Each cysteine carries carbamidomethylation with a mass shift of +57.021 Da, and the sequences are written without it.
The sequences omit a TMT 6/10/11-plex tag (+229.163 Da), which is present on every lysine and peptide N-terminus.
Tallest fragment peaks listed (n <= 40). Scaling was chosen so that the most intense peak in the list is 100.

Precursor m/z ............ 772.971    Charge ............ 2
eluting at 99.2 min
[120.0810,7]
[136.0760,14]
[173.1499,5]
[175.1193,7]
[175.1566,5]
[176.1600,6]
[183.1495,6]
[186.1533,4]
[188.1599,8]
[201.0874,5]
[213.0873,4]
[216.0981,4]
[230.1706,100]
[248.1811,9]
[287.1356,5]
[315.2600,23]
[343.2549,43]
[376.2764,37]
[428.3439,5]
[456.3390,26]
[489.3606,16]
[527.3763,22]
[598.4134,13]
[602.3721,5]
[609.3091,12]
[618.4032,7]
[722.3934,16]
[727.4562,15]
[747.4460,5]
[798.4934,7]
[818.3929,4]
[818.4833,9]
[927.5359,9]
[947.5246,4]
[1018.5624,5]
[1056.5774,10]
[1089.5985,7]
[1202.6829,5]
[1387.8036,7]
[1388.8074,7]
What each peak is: int AE = 201.0874 | tag ion = 230.1706 | a1+ = 315.2600 | b1+ = 343.2549 | y1+ = 376.2764 | a2+ = 428.3439 | b2+ = 456.3390 | y2+ = 489.3606 | b3+ = 527.3763 | b4+ = 598.4134 | y3+ = 618.4032 | b5+ = 727.4562 | y4+ = 747.4460 | b6+ = 798.4934 | y5+ = 818.4833 | b7+ = 927.5359 | y6+ = 947.5246 | y7+ = 1018.5624 | b8+ = 1056.5774 | y8+ = 1089.5985 | y9+ = 1202.6829
Peptide: LLAAEAEELK
Confidence: very strong, 99%
PTMs: only the fixed ones; Monoisotopic mass: 1543.9227 Da; Matched intensity: 73%; Backbone bonds with an ion: 9 of 9; Protein match: Sterol O-acyltransferase 1 (Soat1, Q61263); Location: 43-52; Protein's organism: Mus musculus; Order taken from the database: none

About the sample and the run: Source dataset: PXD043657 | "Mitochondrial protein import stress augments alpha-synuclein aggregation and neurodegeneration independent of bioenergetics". The sample derives from Mus musculus. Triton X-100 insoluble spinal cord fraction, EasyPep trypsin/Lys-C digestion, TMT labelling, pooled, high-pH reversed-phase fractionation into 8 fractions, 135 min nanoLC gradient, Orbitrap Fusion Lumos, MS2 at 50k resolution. Protein digestion was performed with trypsin. MS used: Orbitrap Fusion Lumos.